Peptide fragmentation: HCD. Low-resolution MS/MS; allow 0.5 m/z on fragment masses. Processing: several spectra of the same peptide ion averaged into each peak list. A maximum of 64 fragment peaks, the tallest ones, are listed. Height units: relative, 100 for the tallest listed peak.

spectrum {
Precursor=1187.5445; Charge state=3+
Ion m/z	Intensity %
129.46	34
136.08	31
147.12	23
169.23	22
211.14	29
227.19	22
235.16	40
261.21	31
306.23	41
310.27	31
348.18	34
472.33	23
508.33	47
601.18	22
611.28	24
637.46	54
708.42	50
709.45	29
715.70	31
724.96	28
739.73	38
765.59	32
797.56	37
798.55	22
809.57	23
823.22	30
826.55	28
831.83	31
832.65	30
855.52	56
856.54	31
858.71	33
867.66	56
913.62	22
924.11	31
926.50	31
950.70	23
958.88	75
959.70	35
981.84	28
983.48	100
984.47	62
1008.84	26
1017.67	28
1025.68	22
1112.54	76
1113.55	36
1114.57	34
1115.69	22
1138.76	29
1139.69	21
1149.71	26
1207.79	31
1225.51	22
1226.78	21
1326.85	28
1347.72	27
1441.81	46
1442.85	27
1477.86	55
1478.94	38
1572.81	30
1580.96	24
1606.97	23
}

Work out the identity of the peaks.
| m/z | ion |
|---|---|
| 983.48 | y10 |
| 1112.54 | y11 |
| 984.47 | y10 M+1 |
| 867.66 | b17^2 |
| 855.52 | y8 |
| 637.46 | y6 |
| 708.42 | y7 |
| 508.33 | y5 |
| 1441.81 | y14 |
| 1113.55 | y11 M+1 |
| 348.18 | y4 |
| 924.11 | b18^2 |
| 926.50 | y9 |
| 856.54 | y8 M+1 |
| 261.21 | y3 |
| 1572.81 | y15 |
| 709.45 | y7 M+1 |
| 724.96 | b14^2 |
| 1326.85 | y13 |
| 1347.72 | b13 |
| 1442.85 | y14 M+1 |
| 147.12 | y1 |
| 1225.51 | y12 or b24^2 |

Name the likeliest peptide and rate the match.
1) ALM[Oxidation]GATEEERATATVDALAAMDTLEGAFAEC[Carbamidomethyl]SGGK (0.99)

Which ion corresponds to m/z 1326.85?
The ion at m/z 1326.85 is y13, corresponding to the last 13 residues (TLEGAFAECSGGK), charge 1+.